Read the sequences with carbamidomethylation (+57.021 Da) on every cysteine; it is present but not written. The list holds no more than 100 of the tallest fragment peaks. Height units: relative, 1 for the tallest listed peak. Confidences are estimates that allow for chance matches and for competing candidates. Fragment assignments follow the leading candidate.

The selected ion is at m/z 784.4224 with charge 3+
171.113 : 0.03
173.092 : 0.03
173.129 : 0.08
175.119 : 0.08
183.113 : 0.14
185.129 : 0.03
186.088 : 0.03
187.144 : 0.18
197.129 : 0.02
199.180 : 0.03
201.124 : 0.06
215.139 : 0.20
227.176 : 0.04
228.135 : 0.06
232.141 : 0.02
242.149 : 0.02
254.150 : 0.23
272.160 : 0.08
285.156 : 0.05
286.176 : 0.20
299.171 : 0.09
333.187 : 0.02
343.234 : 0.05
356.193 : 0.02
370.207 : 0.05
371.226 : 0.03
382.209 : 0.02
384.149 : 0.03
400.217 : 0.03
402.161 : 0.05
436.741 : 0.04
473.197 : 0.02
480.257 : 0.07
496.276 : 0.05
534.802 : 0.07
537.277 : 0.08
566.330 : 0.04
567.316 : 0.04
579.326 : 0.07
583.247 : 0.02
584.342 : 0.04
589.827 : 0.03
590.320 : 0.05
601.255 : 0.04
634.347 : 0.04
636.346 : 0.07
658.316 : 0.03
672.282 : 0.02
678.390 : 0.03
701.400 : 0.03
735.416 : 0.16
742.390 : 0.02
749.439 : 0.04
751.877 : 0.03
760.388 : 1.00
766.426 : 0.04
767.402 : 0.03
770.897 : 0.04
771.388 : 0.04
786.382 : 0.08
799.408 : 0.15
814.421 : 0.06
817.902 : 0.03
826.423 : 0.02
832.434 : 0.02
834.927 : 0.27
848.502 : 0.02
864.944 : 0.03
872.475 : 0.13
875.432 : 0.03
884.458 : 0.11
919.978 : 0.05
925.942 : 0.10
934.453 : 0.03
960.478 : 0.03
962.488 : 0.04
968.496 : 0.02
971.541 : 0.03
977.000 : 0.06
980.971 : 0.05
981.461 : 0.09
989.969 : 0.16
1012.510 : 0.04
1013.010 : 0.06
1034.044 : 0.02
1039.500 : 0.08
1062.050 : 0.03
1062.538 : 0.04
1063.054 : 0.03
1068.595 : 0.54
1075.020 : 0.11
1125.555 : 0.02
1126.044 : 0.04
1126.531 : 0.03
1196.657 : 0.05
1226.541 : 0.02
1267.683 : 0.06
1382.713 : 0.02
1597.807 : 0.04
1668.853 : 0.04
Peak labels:
1068.595,y10
834.927,y17^2
215.139,b2
286.176,b3
187.144,a2
735.416,y7
799.408,y16^2
872.475,y8
884.458,y18^2
299.171,ALN internal
175.119,y1
534.802,y10^2
480.257,y4
579.326,y5
977.000,y20^2
228.135,LN internal
1267.683,y12
496.276,b5-NH3
1196.657,y11
919.978,y19^2
370.207,ALNA internal
285.156,NAV internal
590.320,y11-NH3^2
436.741,y8^2
567.316,b6-NH3
770.897,y15^2
1668.853,y17
566.330,b6-H2O
1597.807,y16
634.347,y12^2
584.342,b6
185.129,LA internal
186.088,NA internal
171.113,AV internal
678.390,y6
971.541,y9
589.827,y11-H2O^2
742.390,y14^2
232.141,y2
242.149,AVA internal
1382.713,y13
197.129,b2-H2O
356.193,NAVA internal
968.496,y20-NH3^2
333.187,y3
Ranking:
1. TLALNAVAGGTDAQPVHGVVFTGR 0.99
Mods: none
Formula: C103H167N31O32
Precursor error: +2.6 ppm
Share of listed intensity explained: 48%
Cleavages seen: 22 of 23
Source protein: UTP--glucose-1-phosphate uridylyltransferase (galU, Q0RC10)
Location: 241-264

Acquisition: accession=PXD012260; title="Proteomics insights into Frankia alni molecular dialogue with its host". Organism: Frankia alni ACN14a. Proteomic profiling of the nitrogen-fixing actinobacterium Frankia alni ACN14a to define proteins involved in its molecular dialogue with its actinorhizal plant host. Recorded for this sample: strain: ACN14a. The proteins underwent trypsin digestion. Mass spectrometer: Q Exactive.